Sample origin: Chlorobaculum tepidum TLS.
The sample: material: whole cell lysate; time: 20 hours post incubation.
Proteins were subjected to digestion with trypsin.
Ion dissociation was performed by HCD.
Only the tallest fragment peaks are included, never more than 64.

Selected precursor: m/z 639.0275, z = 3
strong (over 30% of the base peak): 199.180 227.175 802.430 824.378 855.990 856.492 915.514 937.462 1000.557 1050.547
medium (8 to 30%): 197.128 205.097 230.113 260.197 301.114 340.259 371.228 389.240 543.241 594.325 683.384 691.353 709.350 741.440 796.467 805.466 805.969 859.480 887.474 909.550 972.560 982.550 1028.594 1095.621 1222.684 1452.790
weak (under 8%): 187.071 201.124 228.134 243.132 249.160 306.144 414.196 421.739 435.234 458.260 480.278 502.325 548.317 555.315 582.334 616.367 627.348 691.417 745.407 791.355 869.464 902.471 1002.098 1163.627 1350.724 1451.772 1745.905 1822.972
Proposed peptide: GFTQTRPVLLGENIEIK - 99%
Modifications: none
Theoretical neutral mass: 1914.0575 Da
Mass error: +1.7 ppm
Intensity explained: 49%
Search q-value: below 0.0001
Precursor neutral mass: 1914.061 Da
Order taken from the database: G1-F2, T5-R6, P7-V8, I16-K17
Annotation: 260.20 (y2+), 389.24 (y3+), 502.33 (y4+), 616.37 (y5+), 745.41 (y6+), 802.43 (y7+), 915.51 (y8+), 458.26 (y8++), 1028.59 (y9+), 741.44 (y13++), 805.47 (y14++), 855.99 (y15++), 205.10 (b2+), 306.14 (b3+), 691.35 (b6+), 887.47 (b8+), 1000.56 (b9+), 371.23 (y3-H2O+), 796.47 (y14-H2O++), 869.46 (b8-H2O+), 435.23 (b8-H2O++), 982.55 (b9-H2O+), 1095.62 (b10-H2O+), 548.32 (b10-H2O++), 859.48 (a8+), 972.56 (a9+), 301.11 (GEN internal), 414.20 (LGEN internal), 805.97 (y14++ isotope), 856.49 (y15++ isotope)
Looks chimeric with: LLIIDDNGYLK, charge 2, m/z 638.86; its peaks: 227.18 (b2+), 340.26 (b3+), 480.28 (y4+), 594.33 (y5+), 709.35 (y6+), 824.38 (y7+), 937.46 (y8+), 1050.55 (y9+), 1163.63 (y10+)